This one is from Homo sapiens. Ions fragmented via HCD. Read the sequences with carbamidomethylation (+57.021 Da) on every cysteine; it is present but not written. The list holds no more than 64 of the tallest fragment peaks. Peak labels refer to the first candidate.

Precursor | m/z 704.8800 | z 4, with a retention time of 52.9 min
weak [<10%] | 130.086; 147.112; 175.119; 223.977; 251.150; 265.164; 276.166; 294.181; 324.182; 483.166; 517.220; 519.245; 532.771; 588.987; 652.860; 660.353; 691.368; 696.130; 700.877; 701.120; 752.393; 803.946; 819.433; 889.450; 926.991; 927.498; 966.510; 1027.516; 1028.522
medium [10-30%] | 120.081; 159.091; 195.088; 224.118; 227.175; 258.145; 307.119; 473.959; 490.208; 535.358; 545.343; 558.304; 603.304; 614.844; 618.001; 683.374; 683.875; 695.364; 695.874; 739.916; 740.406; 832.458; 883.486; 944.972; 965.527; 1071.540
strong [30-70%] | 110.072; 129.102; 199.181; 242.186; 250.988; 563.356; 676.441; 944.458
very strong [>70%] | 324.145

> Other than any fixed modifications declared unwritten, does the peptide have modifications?
Yes: cyclisation to pyroglutamate on the N-terminus.

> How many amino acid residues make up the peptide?
Number of residues: 25.

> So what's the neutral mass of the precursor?
The neutral mass is 2815.491 Da, from (m/z − 1.00728) × 4.

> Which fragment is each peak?
imm H at 110.07; y(1)+ at 175.12; y(4)++ at 265.16; a(3)+ at 294.18; a(5)+ at 535.36; b(5)-H2O+ at 545.34; y(9)++ at 558.30; b(5)+ at 563.36; y(15)+++ at 588.99; y(10)++ at 614.84; y(16)+++ at 618.00; y(23)++++ at 652.86; b(6)+ at 676.44; y(11)++ at 683.37; y(12)++ at 739.92; y(13)++ at 803.95; y(14)++ at 832.46; b(9)+ at 965.53; y(18)++ at 1027.52

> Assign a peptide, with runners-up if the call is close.
(-17.03)-QPLKIISSDSTGQLHLLMVNETRPR [high]